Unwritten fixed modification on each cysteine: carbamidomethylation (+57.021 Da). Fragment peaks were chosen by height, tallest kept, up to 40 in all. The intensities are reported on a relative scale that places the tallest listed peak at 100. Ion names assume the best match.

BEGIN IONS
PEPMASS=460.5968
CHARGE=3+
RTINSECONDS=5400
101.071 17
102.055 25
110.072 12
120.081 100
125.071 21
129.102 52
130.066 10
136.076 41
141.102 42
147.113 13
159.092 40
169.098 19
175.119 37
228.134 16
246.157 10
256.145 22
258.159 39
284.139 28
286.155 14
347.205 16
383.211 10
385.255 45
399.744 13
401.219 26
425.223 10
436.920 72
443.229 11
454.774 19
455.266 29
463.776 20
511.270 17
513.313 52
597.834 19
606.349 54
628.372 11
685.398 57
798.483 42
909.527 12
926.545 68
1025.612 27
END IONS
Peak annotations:
* 175.119 = y1 +R
* 385.255 = y3 +PI
* 628.372 = y5 +DK
* 685.398 = y6 +G
* 798.483 = y7 +L
* 399.744 = y7^2+
* 926.545 = y8 +Q
* 463.776 = y8^2+
* 1025.612 = y9 +V
* 513.313 = y9^2+
* 606.349 = y10^2+ +W
* 436.920 = y11^3+ +P
* 169.098 = b2 +AP
* 909.527 = y8-NH3
* 454.774 = y8-H2O^2+
* 455.266 = y8-NH3^2+
* 597.834 = y10-NH3^2+
* 141.102 = a2
* 228.134 = internal VQ
* 256.145 = internal PW-CO
* 258.159 = internal WV-CO
* 284.139 = internal PW
* 286.155 = internal WV
* 511.270 = internal PWVQ
* 101.071 = Q immonium
* 159.092 = W immonium
Possible peptides:
1. APWVQLGDKPIR - confident, 99%
Chemical formula: C64H102N18O16; Calculated mass: 1378.7721 Da; Mass error: -2.6 ppm; Share of listed intensity explained: 70%; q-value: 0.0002; Protein: Large ribosomal subunit protein uL22m (MRPL22, P53881); Position in protein: 289-300; Observed mass: 1378.769 Da; Order not fixed by the main ion series: D8-K9, P10-I11

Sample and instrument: Biological source: Saccharomyces cerevisiae. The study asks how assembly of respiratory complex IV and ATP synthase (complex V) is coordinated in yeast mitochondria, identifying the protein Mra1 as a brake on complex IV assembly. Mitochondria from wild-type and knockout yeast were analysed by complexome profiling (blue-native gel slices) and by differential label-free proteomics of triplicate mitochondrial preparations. Conditions of this sample: material: mitochondria. Peptides were produced with trypsin as the protease. Instrument | Orbitrap Exploris 480.